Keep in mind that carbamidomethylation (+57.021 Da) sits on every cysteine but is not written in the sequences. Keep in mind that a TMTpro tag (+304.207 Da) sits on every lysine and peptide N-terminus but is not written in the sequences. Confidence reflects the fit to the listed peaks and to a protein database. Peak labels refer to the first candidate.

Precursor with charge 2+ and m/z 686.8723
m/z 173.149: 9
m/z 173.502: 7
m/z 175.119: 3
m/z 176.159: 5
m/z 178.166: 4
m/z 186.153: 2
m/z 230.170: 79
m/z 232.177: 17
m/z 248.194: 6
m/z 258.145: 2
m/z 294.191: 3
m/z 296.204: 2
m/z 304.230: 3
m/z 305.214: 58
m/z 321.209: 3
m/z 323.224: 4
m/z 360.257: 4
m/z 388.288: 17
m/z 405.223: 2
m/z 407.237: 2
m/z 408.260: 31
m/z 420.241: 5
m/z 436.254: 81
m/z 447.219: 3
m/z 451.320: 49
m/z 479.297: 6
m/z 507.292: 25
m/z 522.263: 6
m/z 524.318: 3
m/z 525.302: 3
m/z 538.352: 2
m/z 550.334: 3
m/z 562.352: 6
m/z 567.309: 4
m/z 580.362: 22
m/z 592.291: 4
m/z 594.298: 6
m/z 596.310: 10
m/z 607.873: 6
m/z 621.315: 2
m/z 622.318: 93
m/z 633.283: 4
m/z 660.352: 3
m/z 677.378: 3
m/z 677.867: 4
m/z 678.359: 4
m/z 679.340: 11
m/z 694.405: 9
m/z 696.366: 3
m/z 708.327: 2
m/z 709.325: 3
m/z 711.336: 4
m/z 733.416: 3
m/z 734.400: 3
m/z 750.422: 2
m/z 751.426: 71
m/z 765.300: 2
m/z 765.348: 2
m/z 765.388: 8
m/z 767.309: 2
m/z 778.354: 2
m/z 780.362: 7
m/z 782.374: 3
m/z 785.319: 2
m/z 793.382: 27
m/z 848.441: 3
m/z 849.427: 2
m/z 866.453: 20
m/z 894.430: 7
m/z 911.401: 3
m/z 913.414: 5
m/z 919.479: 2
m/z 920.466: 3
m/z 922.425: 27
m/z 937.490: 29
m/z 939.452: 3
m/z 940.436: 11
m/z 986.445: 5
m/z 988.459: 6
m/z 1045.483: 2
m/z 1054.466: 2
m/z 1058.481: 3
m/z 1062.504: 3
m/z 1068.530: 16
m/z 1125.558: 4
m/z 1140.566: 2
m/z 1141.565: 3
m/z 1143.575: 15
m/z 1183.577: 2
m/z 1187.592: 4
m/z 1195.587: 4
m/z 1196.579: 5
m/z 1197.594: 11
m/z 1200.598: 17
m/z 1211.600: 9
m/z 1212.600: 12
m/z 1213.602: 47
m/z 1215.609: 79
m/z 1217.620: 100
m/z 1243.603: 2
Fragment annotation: tag ion at 305.214, a1 at 408.260, b1 at 436.254, y1 at 451.320, a2 at 479.297, b2 at 507.292, y2-H2O at 562.352, y2 at 580.362, b3 at 622.318, y3-NH3 at 677.378, p-H2O++ at 677.867, p-NH3++ at 678.359, b4 at 679.340, y3 at 694.405, y4-H2O at 733.416, y4-NH3 at 734.400, y4 at 751.426, a5 at 765.388, b5 at 793.382, y5-H2O at 848.441, y5-NH3 at 849.427, y5 at 866.453, a6 at 894.430, y6-H2O at 919.479, y6-NH3 at 920.466, b6 at 922.425, y6 at 937.490
Candidate sequences:
#1 MADGNEK (0.99)
Mods: only the fixed ones
Calculated mass: 1371.7313 Da
Precursor error: -0.9 ppm
Explained intensity: 49%
Cleavages seen: 6 of 6
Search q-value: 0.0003
Observed mass: 1371.730 Da
Stretches of unproven order: none

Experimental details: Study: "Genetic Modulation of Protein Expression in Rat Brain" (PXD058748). The sample material stems from Rattus norvegicus. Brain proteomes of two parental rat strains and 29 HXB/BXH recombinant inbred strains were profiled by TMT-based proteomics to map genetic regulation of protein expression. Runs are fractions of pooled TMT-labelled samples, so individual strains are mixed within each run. Experimental condition: material: whole brain. Digestion: trypsin. Mass spectrometer Orbitrap Fusion, fragmentation HCD.